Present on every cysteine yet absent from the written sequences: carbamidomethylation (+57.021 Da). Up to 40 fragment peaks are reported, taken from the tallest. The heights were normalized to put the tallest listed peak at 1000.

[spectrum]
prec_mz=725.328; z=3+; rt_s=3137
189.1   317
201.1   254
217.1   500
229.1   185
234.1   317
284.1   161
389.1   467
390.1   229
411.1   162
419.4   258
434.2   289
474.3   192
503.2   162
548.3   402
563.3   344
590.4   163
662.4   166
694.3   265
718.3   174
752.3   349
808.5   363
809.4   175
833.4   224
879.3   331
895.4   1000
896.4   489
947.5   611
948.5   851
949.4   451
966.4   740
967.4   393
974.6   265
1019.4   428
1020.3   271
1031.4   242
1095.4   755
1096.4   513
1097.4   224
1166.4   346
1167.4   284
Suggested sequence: SEMKM(+15.99)EIDDLASNMETVSK 65%; or SEM(+15.99)KMEIDDLASNMETVSK 35%
The fragments leave the site open.
Source protein: Myosin-1 (MYH1, P12882)
Protein's organism: Homo sapiens
Observed mass: 2172.962 Da
Ion assignments (first sequence): 189.1 -> a2, 217.1 -> b2, 234.1 -> y2, 434.2 -> y4, 548.3 -> b9^2, 563.3 -> y5, 694.3 -> y6, 752.3 -> b6, 808.5 -> y7, 809.4 -> y7 isotope, 895.4 -> y8, 896.4 -> y8 isotope, 966.4 -> y9, 967.4 -> y9 isotope, 1095.4 -> b9, 1096.4 -> b9 isotope

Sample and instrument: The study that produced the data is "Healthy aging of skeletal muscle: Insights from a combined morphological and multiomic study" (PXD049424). The sample under study is from Homo sapiens. Experimental condition: material: skeletal muscle biopsy; clinical group: healthy (no neuromuscular disorder); extract: whole tissue protein lysate, tryptic digest. The digesting enzyme was trypsin. Spectra were acquired by HCD fragmentation; the instrument was Orbitrap Fusion Lumos. Fragments were measured at unit resolution, so match them within 0.5 m/z.